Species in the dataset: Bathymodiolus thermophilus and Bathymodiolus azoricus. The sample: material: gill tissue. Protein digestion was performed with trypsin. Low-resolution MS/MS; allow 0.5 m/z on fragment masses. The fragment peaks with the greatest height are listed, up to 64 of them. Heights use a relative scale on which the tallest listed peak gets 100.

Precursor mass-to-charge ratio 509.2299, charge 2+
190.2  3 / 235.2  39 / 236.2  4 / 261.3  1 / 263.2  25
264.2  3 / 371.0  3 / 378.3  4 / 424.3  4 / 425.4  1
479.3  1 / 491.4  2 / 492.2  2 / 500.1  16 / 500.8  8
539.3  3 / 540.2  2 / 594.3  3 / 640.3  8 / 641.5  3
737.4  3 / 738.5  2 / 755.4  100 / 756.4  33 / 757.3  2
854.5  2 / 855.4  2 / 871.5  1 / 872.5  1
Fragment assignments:
mz,ion
424.3,y3 +YNK
539.3,y4 +D
640.3,y5 +T
755.4,y6 +D
263.2,b2 +YV
479.3,b4 +DT
594.3,b5 +D
757.3,b6 +Y
871.5,b7 +N
737.4,y6-H2O
235.2,a2
500.1,prec-H2O^2+
425.4,y3 13C
641.5,y5 13C
738.5,y6-H2O 13C
756.4,y6 13C
Call: YVDTDYNK
Estimated confidence: secure
Other possibilities: -
Modified residues: none
Theoretical neutral mass: 1016.4451 Da
Share of listed intensity explained: 87%
Order not fixed by the main ion series: Y1-V2